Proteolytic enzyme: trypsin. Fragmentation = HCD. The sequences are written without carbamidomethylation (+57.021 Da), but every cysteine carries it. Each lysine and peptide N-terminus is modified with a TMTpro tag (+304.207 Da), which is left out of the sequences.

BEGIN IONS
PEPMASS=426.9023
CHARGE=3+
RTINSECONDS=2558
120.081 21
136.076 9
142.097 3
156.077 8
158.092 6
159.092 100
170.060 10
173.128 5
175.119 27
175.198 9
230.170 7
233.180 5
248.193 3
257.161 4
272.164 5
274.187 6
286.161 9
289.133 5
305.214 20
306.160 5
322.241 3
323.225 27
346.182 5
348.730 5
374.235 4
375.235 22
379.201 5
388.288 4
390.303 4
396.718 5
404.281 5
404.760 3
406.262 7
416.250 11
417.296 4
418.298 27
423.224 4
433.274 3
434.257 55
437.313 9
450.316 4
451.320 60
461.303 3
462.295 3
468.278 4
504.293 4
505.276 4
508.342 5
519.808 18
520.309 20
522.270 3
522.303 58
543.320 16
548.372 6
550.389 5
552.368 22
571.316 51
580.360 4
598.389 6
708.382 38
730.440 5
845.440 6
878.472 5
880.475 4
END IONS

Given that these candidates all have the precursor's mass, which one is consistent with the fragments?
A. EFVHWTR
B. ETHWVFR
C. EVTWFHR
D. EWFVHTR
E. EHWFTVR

E

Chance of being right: 0.99
Ion assignments:
m/z 159.092: Imm-W
m/z 522.303: y4
m/z 434.257: b1
m/z 571.316: b2
m/z 708.382: y5
m/z 175.119: y1
m/z 375.235: y3
m/z 120.081: Imm-F
m/z 305.214: intact tag
m/z 543.320: a2
m/z 286.161: b2²⁺
m/z 406.262: a1
m/z 274.187: y2
m/z 845.440: y6
m/z 158.092: y1-NH3
m/z 379.201: b3²⁺
m/z 346.182: y5-NH3²⁺
m/z 505.276: y4-NH3
m/z 257.161: y2-NH3
m/z 423.224: y6²⁺
m/z 504.293: y4-H2O